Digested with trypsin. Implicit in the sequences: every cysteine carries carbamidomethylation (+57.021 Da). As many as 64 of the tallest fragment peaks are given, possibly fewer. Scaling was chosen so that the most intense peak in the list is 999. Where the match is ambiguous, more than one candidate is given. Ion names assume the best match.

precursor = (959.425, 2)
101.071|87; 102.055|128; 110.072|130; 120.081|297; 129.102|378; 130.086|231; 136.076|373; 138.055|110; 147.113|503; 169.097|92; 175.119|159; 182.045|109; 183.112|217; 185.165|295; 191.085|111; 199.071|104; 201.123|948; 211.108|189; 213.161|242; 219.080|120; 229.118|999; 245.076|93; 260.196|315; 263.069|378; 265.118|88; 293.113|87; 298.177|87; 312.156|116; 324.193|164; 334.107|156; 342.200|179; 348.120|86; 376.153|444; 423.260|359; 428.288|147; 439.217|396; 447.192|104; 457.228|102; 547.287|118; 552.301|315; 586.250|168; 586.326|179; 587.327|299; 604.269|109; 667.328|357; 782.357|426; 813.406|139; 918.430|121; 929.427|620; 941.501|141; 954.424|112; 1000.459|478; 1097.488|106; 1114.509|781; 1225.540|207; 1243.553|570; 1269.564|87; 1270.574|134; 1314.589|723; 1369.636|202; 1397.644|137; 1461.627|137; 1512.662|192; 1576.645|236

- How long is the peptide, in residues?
  Peptide length = 16 residues.

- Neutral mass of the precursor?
  Result 1916.835 Da; calc: (m/z − 1.00728) × 2.

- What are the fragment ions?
  147.11 → y1
260.20 → y2
423.26 → y3
552.30 → y4
667.33 → y5
782.36 → y6
929.43 → y7
1000.46 → y8
1114.51 → y9
1243.55 → y10
1314.59 → y11
1461.63 → y12
1576.65 → y13
229.12 → b2
342.20 → b3
457.23 → b4
604.27 → b5
129.10 → y1-H2O
130.09 → y1-NH3
1097.49 → y9-NH3
1225.54 → y10-H2O
211.11 → b2-H2O
324.19 → b3-H2O
439.22 → b4-H2O
586.25 → b5-H2O
102.06 → a1
201.12 → a2
185.17 → internal-VL-CO
191.09 → internal-M(ox)A-CO
213.16 → internal-VL
219.08 → internal-M(ox)A
245.08 → internal-DE
263.07 → internal-DM(ox)
265.12 → internal-EY-CO
293.11 → internal-EY
334.11 → internal-DM(ox)A
348.12 → internal-M(ox)AE
376.15 → internal-LDM(ox)
447.19 → internal-LDM(ox)A
120.08 → immonium F
136.08 → immonium Y

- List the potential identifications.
  EVLDM(ox)AENAFDDEYLK
Chance of being right: 99%
Alternative assignments: n/a

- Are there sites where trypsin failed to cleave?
  The peptide contains none.

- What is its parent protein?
  Ecto-ADP-ribosyltransferase 3 (Art3, Q8R2G4), residues 27 to 42.

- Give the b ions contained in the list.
  b2, b3, b4 and b5.